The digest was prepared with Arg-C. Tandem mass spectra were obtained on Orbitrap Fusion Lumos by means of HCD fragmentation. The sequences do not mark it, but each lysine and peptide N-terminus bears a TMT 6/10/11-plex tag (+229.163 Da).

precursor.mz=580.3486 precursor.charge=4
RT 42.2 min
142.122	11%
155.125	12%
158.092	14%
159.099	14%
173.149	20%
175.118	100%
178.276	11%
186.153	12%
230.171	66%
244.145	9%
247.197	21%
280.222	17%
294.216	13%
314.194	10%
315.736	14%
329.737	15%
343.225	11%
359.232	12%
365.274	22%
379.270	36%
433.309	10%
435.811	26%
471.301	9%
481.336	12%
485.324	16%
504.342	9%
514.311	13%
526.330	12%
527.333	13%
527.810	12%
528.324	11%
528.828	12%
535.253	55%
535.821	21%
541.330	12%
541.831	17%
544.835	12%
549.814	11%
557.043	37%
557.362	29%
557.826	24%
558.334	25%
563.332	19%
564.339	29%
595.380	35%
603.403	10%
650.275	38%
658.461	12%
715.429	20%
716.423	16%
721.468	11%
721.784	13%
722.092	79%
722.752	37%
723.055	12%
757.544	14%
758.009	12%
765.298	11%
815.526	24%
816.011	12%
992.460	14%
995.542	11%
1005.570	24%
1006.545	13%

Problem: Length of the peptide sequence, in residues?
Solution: 15 residues long.

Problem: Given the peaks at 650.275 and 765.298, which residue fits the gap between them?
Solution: With a residue mass of 115.027, aspartate (D) matches the gap of 115.023.

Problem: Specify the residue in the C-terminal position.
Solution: R = arginine.

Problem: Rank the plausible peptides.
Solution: KAVIVKNIDDGTSDR (99%)

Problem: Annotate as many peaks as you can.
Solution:
* 175.118 = y1
* 535.253 = y5
* 650.275 = y6
* 765.298 = y7
* 294.216 = b1++
* 658.461 = b2
* 329.737 = b2++
* 757.544 = b3
* 379.270 = b3++
* 435.811 = b4++
* 557.043 = b9+++
* 595.380 = b10+++
* 715.429 = b14+++
* 158.092 = y1-NH3
* 230.171 = tag ion

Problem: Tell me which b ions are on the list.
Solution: b1, b2, b3, b4, b9, b10 and b14.

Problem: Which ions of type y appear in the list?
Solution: y1, y5, y6 and y7.